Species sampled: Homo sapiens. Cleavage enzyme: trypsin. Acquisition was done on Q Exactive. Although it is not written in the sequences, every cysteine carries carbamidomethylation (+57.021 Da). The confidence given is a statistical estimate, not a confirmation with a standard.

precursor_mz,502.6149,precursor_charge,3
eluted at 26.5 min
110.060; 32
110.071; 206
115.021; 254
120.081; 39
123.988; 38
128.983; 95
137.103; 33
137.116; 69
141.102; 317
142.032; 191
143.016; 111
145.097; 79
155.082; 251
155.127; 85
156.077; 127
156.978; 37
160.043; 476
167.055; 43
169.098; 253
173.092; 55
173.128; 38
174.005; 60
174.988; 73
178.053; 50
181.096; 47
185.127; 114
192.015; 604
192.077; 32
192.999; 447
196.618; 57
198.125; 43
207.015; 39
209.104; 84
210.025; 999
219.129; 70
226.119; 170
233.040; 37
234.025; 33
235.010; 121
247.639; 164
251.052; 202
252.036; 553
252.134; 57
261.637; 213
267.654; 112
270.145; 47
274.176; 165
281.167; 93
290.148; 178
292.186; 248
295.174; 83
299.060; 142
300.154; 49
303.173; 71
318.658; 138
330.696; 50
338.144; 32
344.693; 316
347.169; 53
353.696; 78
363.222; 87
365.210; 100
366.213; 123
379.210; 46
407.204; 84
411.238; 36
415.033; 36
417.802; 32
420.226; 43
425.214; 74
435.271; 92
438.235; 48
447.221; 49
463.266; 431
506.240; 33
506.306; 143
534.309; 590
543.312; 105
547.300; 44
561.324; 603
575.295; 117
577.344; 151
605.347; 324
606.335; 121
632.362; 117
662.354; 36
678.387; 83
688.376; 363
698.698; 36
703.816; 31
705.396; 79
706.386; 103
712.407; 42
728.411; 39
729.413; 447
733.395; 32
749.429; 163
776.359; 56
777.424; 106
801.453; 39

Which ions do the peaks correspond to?
155.127: y1+ +K[Label:13C(6)15N(2)] | 292.186: y2+ +H | 363.222: y3+ +A | 561.324: y5+ +PT | 281.167: y5++ | 632.362: y6+ +A | 729.413: y7+ +P | 365.210: y7++ | 606.335: y13++ | 295.174: b3+ +R[Label:13C(6)15N(4)]GA | 196.618: b4++ +P | 463.266: b5+ +A | 267.654: b6++ +A | 303.173: b7++ +A | 706.386: b8+ +T | 353.696: b8++ | 777.424: b9+ +A | 137.116: y1-H2O+ | 274.176: y2-H2O+ | 543.312: y5-H2O+ | 688.376: b8-H2O+ | 344.693: b8-H2O++ | 435.271: a5+ | 678.387: a8+ | 749.429: a9+ | 226.119: GAP internal | 252.134: TAP-H2O internal | 270.145: TAP internal | 407.204: PTAH internal | 438.235: PAPTA internal | 575.295: PAPTAH internal | 110.071: imm. H

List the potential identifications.
1) R[Label:13C(6)15N(4)]GAPAAATAPAPTAHK[Label:13C(6)15N(2)] - 99%

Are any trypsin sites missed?
It has none.

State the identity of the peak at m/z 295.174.
It is b3+ at m/z 295.174: the first 3 residues (RGA), charge 1+.

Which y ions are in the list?
y1, y2, y3, y5, y6, y7 and y13.

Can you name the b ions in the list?
b3, b4, b5, b6, b7, b8 and b9.